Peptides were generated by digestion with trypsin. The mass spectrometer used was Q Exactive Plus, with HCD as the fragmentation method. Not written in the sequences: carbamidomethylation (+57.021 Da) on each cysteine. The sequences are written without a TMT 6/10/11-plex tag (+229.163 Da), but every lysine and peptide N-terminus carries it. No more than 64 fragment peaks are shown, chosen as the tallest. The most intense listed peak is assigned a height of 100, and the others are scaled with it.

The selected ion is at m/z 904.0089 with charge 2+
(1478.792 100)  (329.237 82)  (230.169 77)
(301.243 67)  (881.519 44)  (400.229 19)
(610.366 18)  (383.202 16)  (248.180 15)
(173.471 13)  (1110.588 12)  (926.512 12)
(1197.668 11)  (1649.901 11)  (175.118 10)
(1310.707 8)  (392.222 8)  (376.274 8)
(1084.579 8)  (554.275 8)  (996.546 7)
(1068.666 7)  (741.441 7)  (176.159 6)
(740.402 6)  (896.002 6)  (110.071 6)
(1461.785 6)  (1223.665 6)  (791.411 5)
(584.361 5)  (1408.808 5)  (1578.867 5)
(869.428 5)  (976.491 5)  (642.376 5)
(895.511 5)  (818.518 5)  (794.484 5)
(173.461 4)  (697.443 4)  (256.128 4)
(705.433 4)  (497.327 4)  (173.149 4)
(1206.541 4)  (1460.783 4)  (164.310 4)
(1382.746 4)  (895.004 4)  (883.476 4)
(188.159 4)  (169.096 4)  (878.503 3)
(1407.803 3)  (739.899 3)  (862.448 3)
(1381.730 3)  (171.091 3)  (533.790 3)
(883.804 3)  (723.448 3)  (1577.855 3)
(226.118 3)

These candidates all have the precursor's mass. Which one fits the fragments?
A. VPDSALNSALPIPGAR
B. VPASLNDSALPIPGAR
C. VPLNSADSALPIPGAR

Result: B, VPASLNDSALPIPGAR.

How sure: 0.90
Assigned peaks:
m/z 175.12: y1
m/z 400.23: y4
m/z 610.37: y6
m/z 723.45: y7
m/z 794.48: y8
m/z 881.52: y9
m/z 996.55: y10
m/z 1110.59: y11
m/z 1223.67: y12
m/z 1310.71: y13
m/z 1381.73: y14
m/z 1478.79: y15
m/z 739.90: y15 2+
m/z 329.24: b1
m/z 497.33: b3
m/z 584.36: b4
m/z 697.44: b5
m/z 926.51: b7
m/z 1084.58: b9
m/z 1197.67: b10
m/z 1407.80: b12
m/z 383.20: y4-NH3
m/z 1460.78: y15-H2O
m/z 301.24: a1
m/z 895.00: p-H2O 2+
m/z 169.10: int PA
m/z 226.12: int PGA
m/z 256.13: int PAS
m/z 230.17: cleaved tag
m/z 895.51: p-H2O 2+ 13C
m/z 1408.81: b12 13C
m/z 1461.79: y15-H2O 13C